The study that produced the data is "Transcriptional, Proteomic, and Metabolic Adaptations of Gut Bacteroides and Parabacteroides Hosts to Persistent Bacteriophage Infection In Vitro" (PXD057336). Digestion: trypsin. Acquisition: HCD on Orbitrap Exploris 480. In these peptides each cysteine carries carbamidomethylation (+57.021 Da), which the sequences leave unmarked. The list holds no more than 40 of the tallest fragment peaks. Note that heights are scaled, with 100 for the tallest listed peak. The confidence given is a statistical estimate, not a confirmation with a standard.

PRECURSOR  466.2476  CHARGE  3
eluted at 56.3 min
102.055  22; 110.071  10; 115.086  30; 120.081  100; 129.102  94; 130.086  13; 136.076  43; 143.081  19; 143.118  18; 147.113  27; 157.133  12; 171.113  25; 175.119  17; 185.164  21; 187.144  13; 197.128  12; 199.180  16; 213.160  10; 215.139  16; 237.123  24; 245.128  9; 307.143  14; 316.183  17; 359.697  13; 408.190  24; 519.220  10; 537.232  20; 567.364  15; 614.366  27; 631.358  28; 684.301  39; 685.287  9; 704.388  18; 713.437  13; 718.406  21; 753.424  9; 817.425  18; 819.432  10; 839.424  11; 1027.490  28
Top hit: AAVKPFVFETCK, 0.99
Chemical formula: C65H101N15O17S; Precursor mass error: -0.8 ppm; Share of listed intensity explained: 60%; Backbone bonds with an ion: 8 of 11; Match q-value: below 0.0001; Order not fixed by the main ion series: V3-K4, P5-F6
Fragment ions: {"y1": 147.11, "y2": 307.14, "y3": 408.19, "y4": 537.23, "y5": 684.30, "y8": 1027.49, "b2": 143.08, "b6": 614.37, "b7": 713.44, "y1-H2O": 129.10, "y1-NH3": 130.09, "y4-H2O": 519.22, "a2": 115.09, "int(AV-CO)": 143.12, "int(AV)": 171.11, "int(PF)": 245.13, "E immonium": 102.06, "F immonium": 120.08}